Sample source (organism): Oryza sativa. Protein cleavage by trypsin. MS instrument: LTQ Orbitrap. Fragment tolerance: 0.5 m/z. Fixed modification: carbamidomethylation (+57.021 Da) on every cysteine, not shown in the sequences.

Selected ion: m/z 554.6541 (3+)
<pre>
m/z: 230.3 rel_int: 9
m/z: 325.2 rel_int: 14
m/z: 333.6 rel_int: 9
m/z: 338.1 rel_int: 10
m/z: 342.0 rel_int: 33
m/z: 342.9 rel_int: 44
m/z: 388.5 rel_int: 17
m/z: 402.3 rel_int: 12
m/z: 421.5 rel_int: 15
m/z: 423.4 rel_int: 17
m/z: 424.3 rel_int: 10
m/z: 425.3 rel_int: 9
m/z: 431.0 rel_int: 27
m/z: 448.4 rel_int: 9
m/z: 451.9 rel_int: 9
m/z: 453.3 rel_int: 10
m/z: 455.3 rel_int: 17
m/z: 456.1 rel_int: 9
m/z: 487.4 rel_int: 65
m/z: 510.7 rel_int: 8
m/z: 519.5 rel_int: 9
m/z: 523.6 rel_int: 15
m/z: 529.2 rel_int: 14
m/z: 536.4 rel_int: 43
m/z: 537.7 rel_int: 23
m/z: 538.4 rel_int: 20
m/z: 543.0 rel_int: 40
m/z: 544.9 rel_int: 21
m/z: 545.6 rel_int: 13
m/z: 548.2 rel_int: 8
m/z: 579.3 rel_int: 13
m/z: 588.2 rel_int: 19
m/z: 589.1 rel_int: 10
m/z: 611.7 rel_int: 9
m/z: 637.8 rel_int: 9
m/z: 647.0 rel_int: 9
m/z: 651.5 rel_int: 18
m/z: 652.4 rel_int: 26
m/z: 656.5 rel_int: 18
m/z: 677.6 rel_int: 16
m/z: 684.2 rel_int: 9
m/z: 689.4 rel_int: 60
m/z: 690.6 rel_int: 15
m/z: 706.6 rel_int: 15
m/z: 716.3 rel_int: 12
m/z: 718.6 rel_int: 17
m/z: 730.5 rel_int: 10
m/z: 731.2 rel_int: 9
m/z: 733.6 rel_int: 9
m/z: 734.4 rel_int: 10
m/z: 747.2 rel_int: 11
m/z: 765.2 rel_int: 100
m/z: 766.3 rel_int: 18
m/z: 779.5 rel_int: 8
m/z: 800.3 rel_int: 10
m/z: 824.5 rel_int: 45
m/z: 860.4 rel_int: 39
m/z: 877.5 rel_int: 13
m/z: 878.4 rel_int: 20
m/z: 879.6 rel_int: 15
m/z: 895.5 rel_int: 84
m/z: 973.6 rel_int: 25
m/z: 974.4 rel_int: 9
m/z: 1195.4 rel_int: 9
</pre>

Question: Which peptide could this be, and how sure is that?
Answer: FGDKEILGITTVALGK
Certainty: confident

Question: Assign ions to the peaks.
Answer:
| m/z | ion |
|---|---|
| 487.4 | y5 or b9 2+ |
| 689.4 | y7 |
| 860.4 | b8 |
| 973.6 | b9 |
| 537.7 | b10 2+ |
| 588.2 | y6 or b11 2+ |
| 690.6 | y7 isotope |
| 637.8 | b12 2+ |
| 974.4 | b9 isotope |
| 448.4 | b4 or y13 3+ |

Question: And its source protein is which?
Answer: alpha-glucan, water dikinase (OsJ_21446, B9FTF7), residues 460 to 475 (not unique: other genes encoding it, 1).

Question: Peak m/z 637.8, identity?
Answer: That's b12 2+ at m/z 637.8, in other words the first 12 residues (FGDKEILGITTV), charge 2+.